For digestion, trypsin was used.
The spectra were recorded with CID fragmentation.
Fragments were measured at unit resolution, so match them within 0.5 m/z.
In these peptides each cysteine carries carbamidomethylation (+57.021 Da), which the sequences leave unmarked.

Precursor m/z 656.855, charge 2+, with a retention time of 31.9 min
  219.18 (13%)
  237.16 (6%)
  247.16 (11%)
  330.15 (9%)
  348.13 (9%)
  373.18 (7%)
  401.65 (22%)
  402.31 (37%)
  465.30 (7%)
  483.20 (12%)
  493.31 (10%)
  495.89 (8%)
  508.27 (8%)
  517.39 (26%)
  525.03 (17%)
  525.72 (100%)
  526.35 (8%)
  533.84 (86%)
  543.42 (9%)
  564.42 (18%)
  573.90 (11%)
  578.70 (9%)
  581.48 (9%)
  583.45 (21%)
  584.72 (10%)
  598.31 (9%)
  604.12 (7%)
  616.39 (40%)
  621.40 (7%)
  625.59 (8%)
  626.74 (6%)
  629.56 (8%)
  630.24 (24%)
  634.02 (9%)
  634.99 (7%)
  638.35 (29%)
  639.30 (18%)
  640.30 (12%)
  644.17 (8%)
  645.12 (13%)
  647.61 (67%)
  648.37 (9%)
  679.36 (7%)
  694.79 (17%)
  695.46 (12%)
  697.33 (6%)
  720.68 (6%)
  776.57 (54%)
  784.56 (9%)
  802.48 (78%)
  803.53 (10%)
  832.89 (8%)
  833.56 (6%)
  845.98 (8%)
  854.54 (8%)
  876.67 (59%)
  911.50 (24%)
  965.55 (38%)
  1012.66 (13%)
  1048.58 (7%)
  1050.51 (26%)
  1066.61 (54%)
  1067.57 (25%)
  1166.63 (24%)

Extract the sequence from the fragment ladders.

For precursor m/z 656.855 and charge 2+: neutral mass 1311.695 Da.

y-ion ladder, read starting at the C-terminus, from H2O plus a proton (19.018):
y 402.31: +383.29 = a stretch that the mass alone does not identify
y 517.39: +115.08 = D
y 616.39: +99.00 = V
y 802.48: +186.09 = W
y 965.55: +163.07 = Y
y 1066.61: +101.06 = T
MH+ minus the last y ion: 246.09 = a gap consistent with D + M, or F + V, or M(+15.99) + V

b series from the N-terminal end, starting value H+ (1.007):
b2 247.16: +246.15 = a gap consistent with D + M, or F + V, or M(+15.99) + V
b3 348.13: +100.97 = T
b5 697.33: +349.20 = a gap consistent with W + Y
b7 911.50: +214.17 = a gap consistent with D + V, or L/I + T
b8 1067.57: +156.07 = R
b9 1166.63: +99.06 = V
MH+ minus water minus the last b ion: 128.06 = K/Q

These steps get as far as <246.15>TYWVDRV(K/Q), leaving the gaps open.

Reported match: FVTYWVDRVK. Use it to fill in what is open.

Gap 246.15 -> FV (246.137)
Calculated mass 1311.698 Da; observed 1311.695 Da.

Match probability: 0.99
Peak labels: 219.18 = a_2; 247.16 = b_2; 330.15 = b_3-H2O; 348.13 = b_3; 402.31 = y_3; 483.20 = a_4 or y_7++; 493.31 = b_4-H2O; 517.39 = y_4; 533.84 = y_8++; 583.45 = y_9++; 616.39 = y_5; 647.61 = prec-H2O++; 679.36 = b_5-H2O; 697.33 = b_5; 802.48 = y_6; 803.53 = y_6 isotope; 911.50 = b_7; 965.55 = y_7; 1048.58 = y_8-H2O; 1050.51 = b_8-NH3; 1066.61 = y_8; 1067.57 = b_8; 1166.63 = b_9